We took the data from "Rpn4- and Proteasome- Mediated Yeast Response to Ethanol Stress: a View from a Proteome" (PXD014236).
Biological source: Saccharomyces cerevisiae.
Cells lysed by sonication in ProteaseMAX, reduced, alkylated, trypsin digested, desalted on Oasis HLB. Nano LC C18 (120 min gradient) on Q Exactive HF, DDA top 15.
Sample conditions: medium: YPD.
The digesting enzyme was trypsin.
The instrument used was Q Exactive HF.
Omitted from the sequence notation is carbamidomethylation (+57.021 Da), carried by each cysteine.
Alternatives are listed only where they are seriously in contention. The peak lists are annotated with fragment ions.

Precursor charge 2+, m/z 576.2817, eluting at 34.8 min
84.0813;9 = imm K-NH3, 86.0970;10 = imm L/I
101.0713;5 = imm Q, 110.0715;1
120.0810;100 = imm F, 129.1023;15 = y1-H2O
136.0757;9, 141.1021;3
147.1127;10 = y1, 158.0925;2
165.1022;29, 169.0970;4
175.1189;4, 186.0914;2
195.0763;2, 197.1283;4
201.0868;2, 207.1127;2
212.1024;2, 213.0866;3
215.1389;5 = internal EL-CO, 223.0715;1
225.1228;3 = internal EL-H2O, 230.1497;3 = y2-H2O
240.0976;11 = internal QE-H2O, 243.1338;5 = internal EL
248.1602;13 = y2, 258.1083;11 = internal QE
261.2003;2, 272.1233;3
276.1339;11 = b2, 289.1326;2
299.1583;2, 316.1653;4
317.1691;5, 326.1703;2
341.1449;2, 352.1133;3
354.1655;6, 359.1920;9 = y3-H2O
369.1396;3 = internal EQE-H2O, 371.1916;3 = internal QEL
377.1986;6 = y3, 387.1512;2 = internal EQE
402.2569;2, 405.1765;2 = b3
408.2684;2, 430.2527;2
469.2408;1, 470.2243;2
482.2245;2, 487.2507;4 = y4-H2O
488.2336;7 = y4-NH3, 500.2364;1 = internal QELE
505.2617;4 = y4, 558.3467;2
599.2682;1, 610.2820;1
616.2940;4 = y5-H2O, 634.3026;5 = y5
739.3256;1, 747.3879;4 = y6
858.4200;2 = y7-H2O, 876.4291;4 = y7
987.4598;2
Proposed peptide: FQELEQETK
Assignment confidence: 0.99
Modified residues: none
Theoretical neutral mass: 1150.5506 Da
Intensity explained: 70%
Bonds covered: 7 of 8
Protein: Reduced viability upon starvation protein 167 (RVS167, P39743)
Organism: Saccharomyces cerevisiae
Measured neutral mass: 1150.549 Da
Order not fixed by the main ion series: F1-Q2